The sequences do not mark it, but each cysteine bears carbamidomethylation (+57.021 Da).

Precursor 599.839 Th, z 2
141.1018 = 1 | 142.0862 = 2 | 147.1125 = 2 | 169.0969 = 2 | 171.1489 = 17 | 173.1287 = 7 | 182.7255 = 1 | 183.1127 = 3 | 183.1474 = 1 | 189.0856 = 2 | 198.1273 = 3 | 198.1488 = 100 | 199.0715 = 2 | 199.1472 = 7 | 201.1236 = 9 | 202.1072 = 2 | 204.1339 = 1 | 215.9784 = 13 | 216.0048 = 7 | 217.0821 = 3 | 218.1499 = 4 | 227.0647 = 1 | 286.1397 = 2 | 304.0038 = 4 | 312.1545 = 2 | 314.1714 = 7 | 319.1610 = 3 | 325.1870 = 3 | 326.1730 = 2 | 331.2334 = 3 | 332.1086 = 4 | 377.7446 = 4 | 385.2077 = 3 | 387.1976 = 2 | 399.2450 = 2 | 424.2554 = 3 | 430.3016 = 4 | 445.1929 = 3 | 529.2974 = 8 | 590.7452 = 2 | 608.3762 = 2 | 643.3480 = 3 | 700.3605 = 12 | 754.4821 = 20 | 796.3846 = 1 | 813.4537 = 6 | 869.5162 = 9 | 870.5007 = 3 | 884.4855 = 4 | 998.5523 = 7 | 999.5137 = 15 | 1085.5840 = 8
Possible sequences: {"LSEDPNIVIAK": "99%"}
Elemental formula: C53H91N13O18; Cleavages seen: 8 of 10; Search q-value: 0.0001; Protein: Protein disulfide-isomerase (pdia3, A0A8M1NXI0); Protein positions: 413-423; Protein's organism: Danio rerio; Order not fixed by the main ion series: P5-I7
Fragment annotation: y1 at 147.1125; y2 at 218.1499; y3 at 331.2334; y4 at 430.3016; y7 at 754.4821; y7^2 at 377.7446; y8 at 869.5162; y9 at 998.5523; y10 at 1085.5840; b2 at 201.1236; b4 at 445.1929; b2-H2O at 183.1127; b3-H2O at 312.1545; a2 at 173.1287; PNI internal at 325.1870; SED internal at 332.1086; PNIV internal at 424.2554; PNIVIA internal at 608.3762

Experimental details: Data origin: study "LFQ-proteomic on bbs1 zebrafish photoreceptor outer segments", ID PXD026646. This sample is of Danio rerio origin. The sample: material: photoreceptor outer segments (retina); genotype: bbs1 knockout; time: adult, 5 months; extract: sucrose gradient enriched outer segments. Proteolysis was carried out with trypsin. Acquisition: HCD on Q Exactive HF.